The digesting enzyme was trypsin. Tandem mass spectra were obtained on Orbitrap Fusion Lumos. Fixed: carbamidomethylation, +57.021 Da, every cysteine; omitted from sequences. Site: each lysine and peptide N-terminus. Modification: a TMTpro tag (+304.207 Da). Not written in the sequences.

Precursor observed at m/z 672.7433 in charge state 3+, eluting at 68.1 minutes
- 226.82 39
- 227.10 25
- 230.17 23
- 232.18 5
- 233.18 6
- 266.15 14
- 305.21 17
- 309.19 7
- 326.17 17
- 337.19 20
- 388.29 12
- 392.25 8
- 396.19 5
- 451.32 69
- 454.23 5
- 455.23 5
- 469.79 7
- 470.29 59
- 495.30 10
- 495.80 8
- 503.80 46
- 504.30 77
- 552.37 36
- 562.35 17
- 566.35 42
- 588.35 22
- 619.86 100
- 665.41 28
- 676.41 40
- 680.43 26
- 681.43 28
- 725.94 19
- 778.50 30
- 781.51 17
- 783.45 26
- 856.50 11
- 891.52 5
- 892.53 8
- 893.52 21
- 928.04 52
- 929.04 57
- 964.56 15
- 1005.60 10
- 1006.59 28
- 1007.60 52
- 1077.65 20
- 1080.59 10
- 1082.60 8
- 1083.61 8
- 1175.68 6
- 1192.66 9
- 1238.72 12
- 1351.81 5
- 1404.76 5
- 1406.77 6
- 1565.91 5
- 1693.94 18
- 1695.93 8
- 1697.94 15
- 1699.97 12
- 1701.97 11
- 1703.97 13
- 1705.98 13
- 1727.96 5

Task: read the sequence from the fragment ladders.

The neutral mass is 2015.208 Da for the 3+ precursor at m/z 672.7433.

y ladder, starting at 19.018 for water plus a proton, read from the C-terminus:
y1 451.32: +432.30 = K(+304.21)
y2 566.35: +115.03 = D
y3 665.41: +99.06 = V
y4 778.50: +113.09 = L/I
y5 893.52: +115.02 = D
y6 964.56: +71.04 = A
y7 1077.65: +113.09 = L/I
y8 1192.66: +115.01 = D
Last y -> MH+ (whole peptide): 823.56 = a gap that fits K(+304.21) + S, after taking off the terminal +304.21 (order open)

Series: b; read from: N-terminus; start: a proton (1.007):
b1 392.25: +391.24 = S with the terminal +304.21
b? 1238.72: +846.47 = a gap, not read here
b? 1351.81: +113.09 = L/I
b? 1565.91: +214.10 = a gap that fits D + V (order open)
From: last b ion; to: whole peptide (MH+ - H2O); difference: 432.29 = K(+304.21)

Given the precursor mass, the b ion at 392.25 and the y ion at 1192.66 break bonds that are 432.31 apart: K(+304.21)

So the match is SKDLADLVDK, and its mass works out to 2015.208 Da. Caveat: nothing in these steps tells L from I.

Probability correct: 99%
Identified fragments: 305.21 [cleaved tag]; 392.25 [b(1)]; 451.32 [y(1)]; 470.29 [b(3)^2]; 562.35 [b(5)^2]; 566.35 [y(2)]; 619.86 [b(6)^2]; 665.41 [y(3)]; 676.41 [b(7)^2]; 725.94 [b(8)^2]; 778.50 [y(4)]; 783.45 [b(9)^2]; 893.52 [y(5)]; 964.56 [y(6)]; 1077.65 [y(7)]; 1192.66 [y(8)]; 1238.72 [b(6)]; 1351.81 [b(7)]; 1565.91 [b(9)]